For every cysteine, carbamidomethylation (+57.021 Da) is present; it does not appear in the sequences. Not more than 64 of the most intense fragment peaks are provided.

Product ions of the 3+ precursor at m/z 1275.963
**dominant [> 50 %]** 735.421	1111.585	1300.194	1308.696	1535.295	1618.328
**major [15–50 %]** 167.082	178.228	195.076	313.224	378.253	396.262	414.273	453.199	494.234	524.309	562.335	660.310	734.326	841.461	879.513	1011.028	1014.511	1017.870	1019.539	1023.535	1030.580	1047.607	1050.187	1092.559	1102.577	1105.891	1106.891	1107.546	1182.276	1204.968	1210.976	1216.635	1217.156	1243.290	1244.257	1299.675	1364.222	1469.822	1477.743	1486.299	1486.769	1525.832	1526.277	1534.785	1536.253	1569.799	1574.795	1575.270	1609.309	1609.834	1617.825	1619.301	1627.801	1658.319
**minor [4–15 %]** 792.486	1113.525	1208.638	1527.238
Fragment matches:
313.22 → b3
396.26 → b4-H3PO4
453.20 → int(PPEE)
494.23 → b4
524.31 → y10^2+
660.31 → b6-H2O
735.42 → y14^2+
792.49 → y7
841.46 → y16^2+
879.51 → y8
1011.03 → y20-NH3^2+
1019.54 → y20^2+
1030.58 → y10-NH3
1047.61 → y10
1102.58 → y22-H2O^2+
1111.59 → y22^2+
1216.64 → y24^2+
1243.29 → p-H3PO4^3+
1299.68 → y26-H3PO4^2+
1364.22 → y27-H3PO4^2+
1469.82 → y14
1477.74 → y28^2+
1526.28 → y29^2+
1574.80 → y30^2+
1609.31 → y31-H2O^2+
1617.83 → y32-H3PO4^2+
1618.33 → y32-H3PO4^2+ isotope
1658.32 → y32-NH3^2+
Best match: IAKT[Phospho]PSPPEEPS[Phospho]PLPSPTASPN[Deamidated]HTLAPASPAPVRPR (prob. 90%)
PTMs: phosphorylation on T4, phosphorylation on S12 and deamidation on N22 | Molecular formula: C163H263N45O57P2 | Monoisotopic mass: 3824.8540 Da | Share of listed intensity explained: 48% | Neutral mass: 3824.867 Da | Residues whose order the peaks leave open: I1-K3, P5-S6, E9-S12, P13-L14, P15-S16, P17-S20, P21-N22, H23-A26, P27-A28, P30-R36

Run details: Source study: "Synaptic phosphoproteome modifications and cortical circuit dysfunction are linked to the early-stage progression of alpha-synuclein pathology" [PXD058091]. Sample species: Mus musculus. Recorded for this sample: strain: C57; material: sensorimotor cortex homogenate; treatment: monomeric alpha-synuclein (control); time: 3 months post-injection; extract: phosphopeptide enrichment (PolyMAC). Peptides were produced with trypsin as the protease. Peptides were fragmented with HCD and the spectra were recorded on Orbitrap Fusion Lumos.